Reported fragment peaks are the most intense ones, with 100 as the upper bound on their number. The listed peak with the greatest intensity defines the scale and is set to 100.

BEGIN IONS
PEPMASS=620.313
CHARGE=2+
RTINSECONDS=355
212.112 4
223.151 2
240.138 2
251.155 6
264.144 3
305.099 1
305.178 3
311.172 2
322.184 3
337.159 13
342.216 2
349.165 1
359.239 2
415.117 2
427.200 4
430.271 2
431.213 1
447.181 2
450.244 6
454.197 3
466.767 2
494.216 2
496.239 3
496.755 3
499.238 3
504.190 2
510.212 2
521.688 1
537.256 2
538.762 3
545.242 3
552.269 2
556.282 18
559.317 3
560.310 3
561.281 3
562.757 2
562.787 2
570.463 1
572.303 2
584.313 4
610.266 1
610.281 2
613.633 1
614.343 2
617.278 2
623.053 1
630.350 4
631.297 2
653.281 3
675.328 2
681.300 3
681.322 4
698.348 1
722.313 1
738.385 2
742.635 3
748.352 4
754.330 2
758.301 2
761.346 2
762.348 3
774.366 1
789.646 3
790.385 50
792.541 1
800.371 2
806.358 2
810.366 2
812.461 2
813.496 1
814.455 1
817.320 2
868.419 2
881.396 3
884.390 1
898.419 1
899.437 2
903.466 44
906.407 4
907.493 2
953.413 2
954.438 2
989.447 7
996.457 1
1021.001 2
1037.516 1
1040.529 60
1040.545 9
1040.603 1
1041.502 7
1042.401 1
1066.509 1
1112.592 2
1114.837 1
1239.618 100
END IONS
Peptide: (cam)-AAHLC(cam)AEAALR, 60%
Neutral mass: 1238.611 Da
Marked peaks: {"322.18": "internal AHL", "337.16": "b3", "342.22": "y3-NH3", "359.24": "y3", "430.27": "y4", "450.24": "b4", "556.28": "y10²⁺", "559.32": "y5", "610.28": "b5", "630.35": "y6", "681.32": "b6", "790.39": "y7", "810.37": "b7", "881.40": "b8", "903.47": "y8", "1040.53": "y9", "1239.62": "prec"}

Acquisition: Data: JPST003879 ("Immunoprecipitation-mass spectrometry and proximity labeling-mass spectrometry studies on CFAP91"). The specimen is from Mus musculus. The study asks which proteins interact with or lie close to the radial spoke 3 protein CFAP91 in mouse testis and sperm. Testis lysates from wild-type mice and from Cfap91 knockout mice rescued with a CFAP91-BioID2-3xFLAG transgene were immunoprecipitated with anti-FLAG. Sperm from the same genotypes were biotin-labelled and streptavidin pull-downs were analysed by LC-MS/MS. Conditions of this sample: method: nanoLC-MS/MS, timsTOF Pro. Peptides were generated by digestion with trypsin.